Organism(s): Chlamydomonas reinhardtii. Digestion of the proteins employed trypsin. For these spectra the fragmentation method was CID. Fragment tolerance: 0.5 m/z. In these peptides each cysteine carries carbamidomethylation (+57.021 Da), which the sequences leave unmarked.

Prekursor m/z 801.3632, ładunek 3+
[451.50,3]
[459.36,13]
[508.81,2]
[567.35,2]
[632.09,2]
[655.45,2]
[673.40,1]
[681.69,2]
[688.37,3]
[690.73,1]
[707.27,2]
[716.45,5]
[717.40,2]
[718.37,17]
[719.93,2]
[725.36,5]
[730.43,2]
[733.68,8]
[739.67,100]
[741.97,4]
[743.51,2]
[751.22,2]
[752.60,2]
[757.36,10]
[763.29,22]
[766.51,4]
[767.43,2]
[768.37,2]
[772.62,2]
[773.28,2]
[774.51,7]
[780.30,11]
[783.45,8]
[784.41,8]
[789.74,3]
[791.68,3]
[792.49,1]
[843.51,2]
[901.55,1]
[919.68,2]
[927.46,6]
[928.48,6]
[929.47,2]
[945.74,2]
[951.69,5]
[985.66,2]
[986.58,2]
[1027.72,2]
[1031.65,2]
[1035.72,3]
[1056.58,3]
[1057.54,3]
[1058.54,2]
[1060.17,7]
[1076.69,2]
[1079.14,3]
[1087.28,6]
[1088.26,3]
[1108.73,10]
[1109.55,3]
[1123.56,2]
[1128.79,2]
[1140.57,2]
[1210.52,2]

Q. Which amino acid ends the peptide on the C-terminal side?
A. It is lysine (K).

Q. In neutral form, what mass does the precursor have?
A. It is 2401.068 Da, since (m/z − 1.00728) × 3 gives that value.

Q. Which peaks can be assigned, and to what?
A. y5 at 716.45, y11+++ at 459.36, y15++ at 951.69, y16++ +C at 1031.65, y17++ +G at 1060.17, y18++ +P at 1108.73, y18+++ at 739.67, y19+++ +A at 763.29, b14++ at 780.30, b18++ at 1079.14, y19-H2O+++ or y19-NH3+++ at 757.36, y5 iso1 at 717.40

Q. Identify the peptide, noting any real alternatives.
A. {"DAPGCHEFLLMDDGKWM(+15.99)HVK": "98%"}

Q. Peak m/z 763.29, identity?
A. The peak at m/z 763.29 is the ion y19+++, which here means the last 19 residues (APGCHEFLLMDDGKWMHVK), charge 3+.

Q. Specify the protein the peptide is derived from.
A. Sedoheptulose-1,7-bisphosphatase, chloroplastic (CSBP, P46284), residues 227 to 246; number of other genes with the same peptide: 2.